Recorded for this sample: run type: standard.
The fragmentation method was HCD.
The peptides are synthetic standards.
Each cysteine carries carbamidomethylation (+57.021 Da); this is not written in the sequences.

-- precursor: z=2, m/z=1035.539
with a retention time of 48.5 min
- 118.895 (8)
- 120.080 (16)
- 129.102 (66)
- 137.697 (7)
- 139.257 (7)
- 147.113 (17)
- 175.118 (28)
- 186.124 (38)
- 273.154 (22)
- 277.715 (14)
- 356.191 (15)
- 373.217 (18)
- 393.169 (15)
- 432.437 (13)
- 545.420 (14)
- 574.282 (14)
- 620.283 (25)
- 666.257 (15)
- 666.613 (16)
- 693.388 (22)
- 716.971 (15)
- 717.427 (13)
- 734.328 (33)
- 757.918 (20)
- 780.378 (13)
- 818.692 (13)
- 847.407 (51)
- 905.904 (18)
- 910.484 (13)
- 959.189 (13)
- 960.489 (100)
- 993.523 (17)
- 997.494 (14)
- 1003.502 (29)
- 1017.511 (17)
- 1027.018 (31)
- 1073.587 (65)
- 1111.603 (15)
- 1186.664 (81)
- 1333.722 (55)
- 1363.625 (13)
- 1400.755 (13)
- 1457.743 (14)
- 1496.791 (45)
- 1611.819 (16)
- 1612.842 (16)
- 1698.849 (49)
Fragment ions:
* 175.12 = y1 +R
* 373.22 = y3 +PT
* 620.28 = y5 +SC
* 734.33 = y6 +N
* 847.41 = y7 +L
* 960.49 = y8 +L
* 1073.59 = y9 +I
* 1186.66 = y10 +L
* 1333.72 = y11 +F
* 1496.79 = y12 +Y
* 1611.82 = y13 +D
* 1698.85 = y14 +S
* 574.28 = b6
* 997.49 = b9 +YFL
* 356.19 = y3-NH3
* 1027.02 = precursor-NH3²⁺
* 186.12 = int(GK)
* 273.15 = int(SGK)
* 120.08 = Imm-F
Match: VSGKSDYFLILLNSCPTR 0.99
Cleavages seen: 12 of 17
Neutral mass: 2069.063 Da
Order not shown by the fragments: V1-K4, S14-C15, P16-T17